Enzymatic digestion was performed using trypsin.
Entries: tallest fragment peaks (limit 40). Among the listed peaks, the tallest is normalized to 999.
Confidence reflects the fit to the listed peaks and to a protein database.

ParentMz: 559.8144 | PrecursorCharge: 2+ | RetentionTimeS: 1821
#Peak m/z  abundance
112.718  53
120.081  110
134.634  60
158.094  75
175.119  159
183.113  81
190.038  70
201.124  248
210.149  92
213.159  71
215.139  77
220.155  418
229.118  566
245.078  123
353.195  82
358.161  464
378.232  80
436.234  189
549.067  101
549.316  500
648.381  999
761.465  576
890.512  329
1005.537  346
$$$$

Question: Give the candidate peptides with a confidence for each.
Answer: IDEIVLFNR 0.99

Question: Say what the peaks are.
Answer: 120.081 (immonium F), 158.094 (y1-NH3), 175.119 (y1), 201.124 (a2), 213.159 (int IV), 229.118 (b2), 245.078 (int DE), 358.161 (b3), 436.234 (y3), 549.316 (y4), 648.381 (y5), 761.465 (y6), 890.512 (y7), 1005.537 (y8)

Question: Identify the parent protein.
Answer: ATPase with chaperone activity, putative (ACA1_369850, L8GZ67), residues 639 to 647.

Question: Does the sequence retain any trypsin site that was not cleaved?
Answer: Zero.

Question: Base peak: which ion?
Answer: For m/z 648.381, the assignment is y5: the last 5 residues (VLFNR), charge 1+.